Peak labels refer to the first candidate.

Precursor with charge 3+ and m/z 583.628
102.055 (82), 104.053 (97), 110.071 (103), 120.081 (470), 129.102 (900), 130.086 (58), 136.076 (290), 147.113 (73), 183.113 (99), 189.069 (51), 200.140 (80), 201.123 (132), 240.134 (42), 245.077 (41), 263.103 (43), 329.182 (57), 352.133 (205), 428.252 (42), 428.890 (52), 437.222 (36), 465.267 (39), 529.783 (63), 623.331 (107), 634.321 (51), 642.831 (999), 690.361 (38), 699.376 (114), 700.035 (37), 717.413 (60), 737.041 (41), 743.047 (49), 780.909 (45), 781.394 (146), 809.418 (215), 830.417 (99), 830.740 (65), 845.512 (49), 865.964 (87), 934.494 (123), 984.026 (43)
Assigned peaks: y8++ (465.267), y9++ (529.783), y11++ (642.831), y12++ (699.376), y13++ (780.909), y14++ (809.418), b2 (189.069), b3 (352.133), y11-NH3++ (634.321), y12-H2O++ (690.361), imm E (102.055), imm M (104.053), imm Y (136.076)
Best hit: MGYIPEEGEELRIGR (high)
Modifications: none | Monoisotopic mass: 1747.8563 Da | Share of listed intensity explained: 42% | Protein match: HlyC/CorC family transporter (Amuc_0555, B2UP23) | Protein positions: 401-415 | Measured neutral mass: 1747.862 Da | Order not fixed by the main ion series: P5-E6, G8-R15

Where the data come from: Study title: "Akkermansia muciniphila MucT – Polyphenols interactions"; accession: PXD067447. Source organism: Akkermansia muciniphila ATCC BAA-835. Digest: trypsin. Instrument: Orbitrap Exploris 480; fragmentation: HCD.